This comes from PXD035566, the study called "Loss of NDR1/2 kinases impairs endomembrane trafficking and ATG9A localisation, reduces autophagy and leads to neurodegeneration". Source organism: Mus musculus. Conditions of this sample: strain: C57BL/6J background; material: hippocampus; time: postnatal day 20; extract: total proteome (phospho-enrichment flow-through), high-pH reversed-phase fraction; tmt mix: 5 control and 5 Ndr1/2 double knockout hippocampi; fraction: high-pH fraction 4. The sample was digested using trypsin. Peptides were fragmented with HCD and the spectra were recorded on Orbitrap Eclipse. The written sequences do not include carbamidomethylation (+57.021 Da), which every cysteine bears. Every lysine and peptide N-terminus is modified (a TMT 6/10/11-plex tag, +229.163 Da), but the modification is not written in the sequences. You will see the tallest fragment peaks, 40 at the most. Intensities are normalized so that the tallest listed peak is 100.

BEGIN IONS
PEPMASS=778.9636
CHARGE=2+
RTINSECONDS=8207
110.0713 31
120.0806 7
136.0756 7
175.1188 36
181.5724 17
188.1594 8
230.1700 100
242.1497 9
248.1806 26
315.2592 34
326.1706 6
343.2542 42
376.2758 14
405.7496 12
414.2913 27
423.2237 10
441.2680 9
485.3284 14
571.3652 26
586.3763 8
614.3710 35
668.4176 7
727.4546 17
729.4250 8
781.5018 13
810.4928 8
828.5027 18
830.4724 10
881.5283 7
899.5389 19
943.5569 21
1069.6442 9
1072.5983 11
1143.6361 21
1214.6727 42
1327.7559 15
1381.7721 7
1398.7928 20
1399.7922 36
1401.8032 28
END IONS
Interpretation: LAAELTALGALER
Estimated probability: 0.99
Elemental formula: C66[13C]4H122N17[15N]O21
Calculated mass: 1555.9136 Da
Precursor error: -0.6 ppm
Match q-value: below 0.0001
Protein match: Family with sequence similarity 98, member C (Fam98c, E9PYD1)
Organism: Mus musculus
Order not shown by the fragments: L8-G9, A10-E12
What each peak is: 230.1700 = intact tag, 343.2542 = b1, 1214.6727 = y12, 175.1188 = y1, 614.3710 = b4, 315.2592 = a1, 414.2913 = b2, 943.5569 = y9, 1143.6361 = y11, 899.5389 = b7, 828.5027 = b6, 727.4546 = b5, 485.3284 = b3, 1072.5983 = y10, 830.4724 = y8, 242.1497 = internal ALG, 1069.6442 = b9, 729.4250 = y7, 810.4928 = b6-H2O, 586.3763 = a4, 881.5283 = b7-H2O